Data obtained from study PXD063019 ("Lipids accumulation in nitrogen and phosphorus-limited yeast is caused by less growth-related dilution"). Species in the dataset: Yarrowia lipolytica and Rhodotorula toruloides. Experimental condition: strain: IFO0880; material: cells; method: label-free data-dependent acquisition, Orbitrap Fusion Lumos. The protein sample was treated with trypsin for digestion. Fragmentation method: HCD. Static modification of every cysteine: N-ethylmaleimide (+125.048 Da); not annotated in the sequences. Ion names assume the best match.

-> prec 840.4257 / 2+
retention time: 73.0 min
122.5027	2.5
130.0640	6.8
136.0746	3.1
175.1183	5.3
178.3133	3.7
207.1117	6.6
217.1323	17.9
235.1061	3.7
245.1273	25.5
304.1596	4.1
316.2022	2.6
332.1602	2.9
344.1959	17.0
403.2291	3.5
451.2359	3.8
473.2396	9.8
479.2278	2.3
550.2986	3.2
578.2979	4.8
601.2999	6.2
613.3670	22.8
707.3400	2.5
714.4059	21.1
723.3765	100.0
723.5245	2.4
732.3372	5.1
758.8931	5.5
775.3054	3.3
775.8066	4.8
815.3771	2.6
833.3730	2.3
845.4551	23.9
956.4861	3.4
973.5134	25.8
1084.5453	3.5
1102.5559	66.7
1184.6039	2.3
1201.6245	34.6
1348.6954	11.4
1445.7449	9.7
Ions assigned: {"y12++": 723.3765, "y9": 1102.5559, "y10": 1201.6245, "y8": 973.5134, "PF internal": 245.1273, "y7": 845.4551, "y5": 613.3670, "PF-CO internal": 217.1323, "PFV internal": 344.1959, "y11": 1348.6954, "PFVE internal": 473.2396, "y12": 1445.7449, "a2": 207.1117, "PFVEQ internal": 601.2999, "y13++": 758.8931, "y1": 175.1183, "PFVEQM internal": 732.3372, "b5": 578.2979, "y2": 304.1596, "a4": 451.2359, "b2": 235.1061, "y9-H2O": 1084.5453, "y3": 403.2291, "y8-NH3": 956.4861, "a5": 550.2986, "imm. Y": 136.0746, "b3": 332.1602, "b6": 707.3400, "y10-NH3": 1184.6039, "b4": 479.2278}
Plausible peptides:
#1 YAPFVEQMTPIVER | 99%
Formula: C77H118N18O22S; Calculated monoisotopic mass: 1678.8389 Da; Mass error: -1.2 ppm; Share of listed intensity explained: 89%